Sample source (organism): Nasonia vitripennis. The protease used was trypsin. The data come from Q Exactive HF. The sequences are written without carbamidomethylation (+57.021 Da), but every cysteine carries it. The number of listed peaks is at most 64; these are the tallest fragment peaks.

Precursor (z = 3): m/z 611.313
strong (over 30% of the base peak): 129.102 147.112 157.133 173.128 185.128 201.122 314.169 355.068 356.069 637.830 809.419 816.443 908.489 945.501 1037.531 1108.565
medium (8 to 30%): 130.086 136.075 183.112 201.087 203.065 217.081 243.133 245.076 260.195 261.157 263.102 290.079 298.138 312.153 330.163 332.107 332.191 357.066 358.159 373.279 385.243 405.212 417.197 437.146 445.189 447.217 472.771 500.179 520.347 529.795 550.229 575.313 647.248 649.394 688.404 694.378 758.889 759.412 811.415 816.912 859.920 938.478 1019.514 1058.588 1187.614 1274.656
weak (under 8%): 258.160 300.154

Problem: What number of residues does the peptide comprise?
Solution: The peptide is 17 residues long.

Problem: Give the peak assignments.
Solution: 129.10 = y1-H2O, 130.09 = y1-NH3, 147.11 = y1, 173.13 = a2, 183.11 = b2-H2O, 201.12 = b2, 261.16 = y2, 298.14 = b3-H2O, 300.15 = int(LEG), 312.15 = int(EIS-H2O), 330.16 = int(EIS), 332.11 = int(SDE), 332.19 = y3, 358.16 = int(DEI), 417.20 = a4, 445.19 = b4, 447.22 = y4, 529.80 = y10^2, 575.31 = y5, 637.83 = y12^2, 688.40 = y6, 694.38 = y13^2, 758.89 = y14^2, 816.44 = y8, 859.92 = y16^2, 945.50 = y9, 1058.59 = y10, 1187.61 = y11, 1274.66 = y12

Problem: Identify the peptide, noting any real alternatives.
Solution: LSDEISELEGAIKDANK (99%)
Probable second peptide in the scan: LAEVCEFLIK, charge 2, m/z 611.33; its peaks: 185.13 = b2, 260.20 = y2, 314.17 = b3, 373.28 = y3, 520.35 = y4, 809.42 = y6, 908.49 = y7, 1037.53 = y8, 1108.57 = y9